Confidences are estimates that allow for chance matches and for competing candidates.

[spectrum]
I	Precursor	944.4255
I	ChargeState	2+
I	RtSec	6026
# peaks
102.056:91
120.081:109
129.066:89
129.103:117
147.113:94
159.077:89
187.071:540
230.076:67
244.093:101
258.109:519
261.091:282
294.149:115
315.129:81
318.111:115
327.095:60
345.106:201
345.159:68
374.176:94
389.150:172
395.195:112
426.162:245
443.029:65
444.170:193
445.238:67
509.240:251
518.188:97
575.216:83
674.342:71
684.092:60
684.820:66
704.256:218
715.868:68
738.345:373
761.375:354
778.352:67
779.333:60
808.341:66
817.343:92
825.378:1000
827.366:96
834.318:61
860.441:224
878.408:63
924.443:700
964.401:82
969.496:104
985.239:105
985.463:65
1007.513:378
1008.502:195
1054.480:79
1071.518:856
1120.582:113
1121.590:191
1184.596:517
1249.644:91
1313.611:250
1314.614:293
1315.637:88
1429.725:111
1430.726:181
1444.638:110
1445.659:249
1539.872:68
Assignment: GEAGEMELFVSTQNTM[Oxidation]K, 0.99
Chemical formula: C78H126N20O30S2
Precursor mass error: -1.4 ppm
Matched intensity: 71%
Protein: Xanthine dehydrogenase/oxidase (XDH, P47989)
Protein positions: 756-772
Observed mass: 1886.836 Da
What each peak is: y1 +K = 147.11, y2 +M[Oxidation] = 294.15, y3 +T = 395.20, y4 +N = 509.24, y6 +TQ = 738.35, y7 +S = 825.38, y8 +V = 924.44, y9 +F = 1071.52, y10 +L = 1184.60, b2 +GE = 187.07, b3 +A = 258.11, b4 +G = 315.13, b5 +E = 444.17, b6 +M = 575.22, b7 +E = 704.26, b8 +L = 817.34, b9 +F = 964.40, y1-18 = 129.10, y4-64 = 445.24, y6-64 = 674.34, y7-64 = 761.38, y7-17 = 808.34, y9-64 = 1007.51, y9-17 = 1054.48, y11-64 = 1249.64, y13-18^2 = 778.35, b5-18 = 426.16, a2 = 159.08, AG internal = 129.07, EM internal = 261.09, GEM internal = 318.11, MEL internal = 374.18, AGEM internal = 389.15, imm E = 102.06, imm F = 120.08

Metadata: The sample originates from Homo sapiens. Recorded for this sample: method: Q Exactive, LC-MS/MS. The proteins were cleaved with trypsin. Fragmentation was carried out by HCD.